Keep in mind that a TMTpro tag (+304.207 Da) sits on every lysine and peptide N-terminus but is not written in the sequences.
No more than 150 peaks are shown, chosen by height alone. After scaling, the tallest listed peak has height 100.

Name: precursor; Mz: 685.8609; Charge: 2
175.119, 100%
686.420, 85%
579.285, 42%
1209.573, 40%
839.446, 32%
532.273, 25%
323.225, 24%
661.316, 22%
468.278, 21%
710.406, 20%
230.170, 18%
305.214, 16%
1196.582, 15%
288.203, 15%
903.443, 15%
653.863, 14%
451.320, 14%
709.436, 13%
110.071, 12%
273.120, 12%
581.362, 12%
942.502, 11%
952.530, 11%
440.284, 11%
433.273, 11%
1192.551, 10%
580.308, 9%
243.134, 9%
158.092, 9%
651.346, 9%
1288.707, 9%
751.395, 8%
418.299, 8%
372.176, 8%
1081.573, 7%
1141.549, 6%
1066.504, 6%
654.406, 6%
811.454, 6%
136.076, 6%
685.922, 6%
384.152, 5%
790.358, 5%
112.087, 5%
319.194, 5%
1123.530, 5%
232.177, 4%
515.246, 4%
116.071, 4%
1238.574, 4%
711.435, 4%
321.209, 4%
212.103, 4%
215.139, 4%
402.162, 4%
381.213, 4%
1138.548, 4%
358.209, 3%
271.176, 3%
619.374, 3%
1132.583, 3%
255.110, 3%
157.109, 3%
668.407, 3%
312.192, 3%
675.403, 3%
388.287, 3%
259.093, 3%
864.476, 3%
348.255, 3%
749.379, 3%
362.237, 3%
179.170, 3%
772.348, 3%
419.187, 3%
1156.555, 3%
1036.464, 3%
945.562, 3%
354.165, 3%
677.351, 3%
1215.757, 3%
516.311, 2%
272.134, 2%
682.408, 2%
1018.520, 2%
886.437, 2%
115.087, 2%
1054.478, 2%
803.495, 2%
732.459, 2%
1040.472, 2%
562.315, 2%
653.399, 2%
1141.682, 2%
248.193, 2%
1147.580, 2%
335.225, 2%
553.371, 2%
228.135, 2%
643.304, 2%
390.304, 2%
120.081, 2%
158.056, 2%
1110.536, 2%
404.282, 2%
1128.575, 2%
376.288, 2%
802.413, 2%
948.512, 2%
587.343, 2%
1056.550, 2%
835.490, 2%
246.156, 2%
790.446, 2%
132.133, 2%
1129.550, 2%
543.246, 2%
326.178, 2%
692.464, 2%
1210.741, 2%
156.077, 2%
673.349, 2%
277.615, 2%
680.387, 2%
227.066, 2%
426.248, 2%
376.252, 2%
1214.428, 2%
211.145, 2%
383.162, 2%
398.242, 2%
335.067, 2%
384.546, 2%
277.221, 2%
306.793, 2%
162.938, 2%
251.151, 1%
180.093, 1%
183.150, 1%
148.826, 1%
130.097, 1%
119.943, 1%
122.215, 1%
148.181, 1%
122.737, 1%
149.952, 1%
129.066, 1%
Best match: YLEELEDR 0.99
Mods: only the fixed ones
Calculated monoisotopic mass: 1369.7050 Da
Error: +1.6 ppm
Share of listed intensity explained: 39%
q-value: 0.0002
Protein match: Protein misato homolog 1 (Msto1, Q2YDW2)
Neutral mass: 1369.707 Da
Annotated peaks:
112.09 → R-NH3 immonium
132.13 → reporter
136.08 → Y immonium
157.11 → y1-H2O
158.09 → y1-NH3
175.12 → y1
215.14 → int. LE-CO
243.13 → int. LE
259.09 → int. EE
272.13 → y2-H2O
273.12 → y2-NH3
305.21 → intact tag
354.17 → int. LEE-H2O
372.18 → int. LEE
402.16 → y3-NH3
419.19 → y3
440.28 → a1
468.28 → b1
515.25 → y4-NH3
532.27 → y4
553.37 → a2
581.36 → b2
643.30 → y5-H2O
661.32 → y5
677.35 → p-NH3^2+
682.41 → a3
710.41 → b3
772.35 → y6-H2O
790.36 → y6
811.45 → a4
839.45 → b4
903.44 → y7
952.53 → b5
1081.57 → b6

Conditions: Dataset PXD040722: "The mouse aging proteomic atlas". Sample organism: Mus musculus. Recorded for this sample: strain: C57BL/6J; genotype: wild type; mixed in run: ages 6, 15, 24 and 30 months. For digestion, trypsin was used. Acquisition was done on Orbitrap Fusion Lumos.